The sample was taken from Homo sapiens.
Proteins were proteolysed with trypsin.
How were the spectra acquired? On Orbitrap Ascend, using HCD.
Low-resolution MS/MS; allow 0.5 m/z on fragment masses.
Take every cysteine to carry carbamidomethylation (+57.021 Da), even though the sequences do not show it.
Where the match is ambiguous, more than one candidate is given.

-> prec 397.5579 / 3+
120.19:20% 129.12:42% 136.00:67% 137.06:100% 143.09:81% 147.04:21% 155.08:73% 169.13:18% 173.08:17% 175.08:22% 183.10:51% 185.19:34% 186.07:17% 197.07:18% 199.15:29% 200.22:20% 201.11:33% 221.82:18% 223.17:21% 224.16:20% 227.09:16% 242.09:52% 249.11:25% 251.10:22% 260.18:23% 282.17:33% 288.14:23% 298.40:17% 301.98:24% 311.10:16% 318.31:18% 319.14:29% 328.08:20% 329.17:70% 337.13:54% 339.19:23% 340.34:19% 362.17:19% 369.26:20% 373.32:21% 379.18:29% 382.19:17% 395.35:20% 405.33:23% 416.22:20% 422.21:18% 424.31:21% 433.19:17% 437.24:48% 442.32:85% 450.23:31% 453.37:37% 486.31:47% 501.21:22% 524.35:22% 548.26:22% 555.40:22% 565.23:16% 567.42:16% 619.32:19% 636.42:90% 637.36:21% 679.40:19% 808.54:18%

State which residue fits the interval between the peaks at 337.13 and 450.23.
The two peaks differ by 113.10; this matches leucine or isoleucine (L/I), residue mass 113.08.

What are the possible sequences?
1. AQHLADILSSK(+8) - confident, 99%

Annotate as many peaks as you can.
155.08 -> y1 | 242.09 -> y2 | 329.17 -> y3 | 442.32 -> y4 | 221.82 -> y4²⁺ | 555.40 -> y5 | 337.13 -> b3 | 169.13 -> b3²⁺ | 450.23 -> b4 | 636.42 -> b6 | 137.06 -> y1-H2O | 183.10 -> b2-NH3 | 433.19 -> b4-NH3 | 422.21 -> a4 | 319.14 -> b3-H2O or b6²⁺ | 637.36 -> b6+i

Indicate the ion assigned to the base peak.
m/z 137.06 corresponds to y1-H2O, i.e. the last residue (K), charge 1+ after loss of water.